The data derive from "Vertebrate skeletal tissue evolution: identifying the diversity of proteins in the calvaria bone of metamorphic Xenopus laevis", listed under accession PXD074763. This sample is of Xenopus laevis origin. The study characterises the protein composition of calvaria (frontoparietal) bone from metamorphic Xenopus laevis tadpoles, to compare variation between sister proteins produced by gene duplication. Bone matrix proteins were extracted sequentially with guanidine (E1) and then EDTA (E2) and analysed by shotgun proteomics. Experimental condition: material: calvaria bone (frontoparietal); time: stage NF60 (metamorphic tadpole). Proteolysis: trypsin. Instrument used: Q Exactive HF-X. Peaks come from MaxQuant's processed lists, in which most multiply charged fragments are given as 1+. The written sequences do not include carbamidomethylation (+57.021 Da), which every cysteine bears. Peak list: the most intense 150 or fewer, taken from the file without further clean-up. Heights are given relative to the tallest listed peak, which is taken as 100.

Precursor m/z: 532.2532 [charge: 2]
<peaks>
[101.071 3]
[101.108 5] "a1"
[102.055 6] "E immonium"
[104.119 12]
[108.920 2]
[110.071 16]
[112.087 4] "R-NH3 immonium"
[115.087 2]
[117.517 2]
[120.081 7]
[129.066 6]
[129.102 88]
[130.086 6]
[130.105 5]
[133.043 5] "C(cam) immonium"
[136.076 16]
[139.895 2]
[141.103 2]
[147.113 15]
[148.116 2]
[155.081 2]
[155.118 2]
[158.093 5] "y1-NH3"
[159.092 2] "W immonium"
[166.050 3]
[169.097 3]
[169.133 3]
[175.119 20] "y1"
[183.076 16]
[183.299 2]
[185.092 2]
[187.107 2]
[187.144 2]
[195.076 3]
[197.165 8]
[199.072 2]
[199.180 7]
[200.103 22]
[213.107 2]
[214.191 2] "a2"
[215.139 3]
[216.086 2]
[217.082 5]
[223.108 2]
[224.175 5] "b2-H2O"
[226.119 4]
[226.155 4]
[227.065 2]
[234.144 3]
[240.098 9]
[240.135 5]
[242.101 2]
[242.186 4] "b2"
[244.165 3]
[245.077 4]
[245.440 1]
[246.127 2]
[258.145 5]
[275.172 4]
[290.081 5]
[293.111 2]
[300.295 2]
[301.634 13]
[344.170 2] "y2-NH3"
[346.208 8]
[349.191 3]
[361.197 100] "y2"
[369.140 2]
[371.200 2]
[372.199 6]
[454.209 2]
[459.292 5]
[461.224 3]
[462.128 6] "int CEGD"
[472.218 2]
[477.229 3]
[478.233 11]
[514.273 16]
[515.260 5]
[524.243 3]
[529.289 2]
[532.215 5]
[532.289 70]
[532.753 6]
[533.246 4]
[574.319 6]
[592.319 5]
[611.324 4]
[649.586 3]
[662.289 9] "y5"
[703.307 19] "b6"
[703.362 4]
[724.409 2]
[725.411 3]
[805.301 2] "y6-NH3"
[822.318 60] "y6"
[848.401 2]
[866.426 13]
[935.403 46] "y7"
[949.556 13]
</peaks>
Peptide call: KLCEGDWR (0.95)
Modifications: only the fixed ones; Formula: C45H70N14O14S; Calculated mass: 1062.4917 Da; Mass error: +0.2 ppm; Matched intensity: 35%; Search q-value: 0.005